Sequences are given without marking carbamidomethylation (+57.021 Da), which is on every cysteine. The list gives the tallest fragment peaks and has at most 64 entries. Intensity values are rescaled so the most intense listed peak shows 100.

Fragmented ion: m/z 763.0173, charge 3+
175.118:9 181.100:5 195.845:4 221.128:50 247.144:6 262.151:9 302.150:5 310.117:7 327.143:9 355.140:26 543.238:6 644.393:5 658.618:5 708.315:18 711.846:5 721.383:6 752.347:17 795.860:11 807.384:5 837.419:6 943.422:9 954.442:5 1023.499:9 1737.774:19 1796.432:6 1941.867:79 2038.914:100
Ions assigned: 2038.914 is y18, 1941.867 is y17, 221.128 is a2, 1737.774 is y15, 708.315 is y6, 752.347 is y13++, 795.860 is y14++, 262.151 is y2, 175.118 is y1, 247.144 is internal-FV, 954.442 is y8, 807.384 is y7, 302.150 is internal-FPG
Top hit: TFPGFFSPMLGEFVSETESR + a sodium ion in place of a proton (+21.982 Da) (site open)
Probability correct: 0.90
Protein: Fibrinogen alpha chain (FGA, P02671) | Residues: 528-547 | Protein's organism: Homo sapiens | Neutral mass: 2286.030 Da

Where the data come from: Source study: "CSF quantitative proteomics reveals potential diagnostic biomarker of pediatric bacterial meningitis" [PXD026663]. Taxon: Homo sapiens. Sample details: material: cerebrospinal fluid. Enzymatic digestion was performed using trypsin. Run on Q Exactive. Peaks come from MaxQuant's processed lists, in which most multiply charged fragments are given as 1+.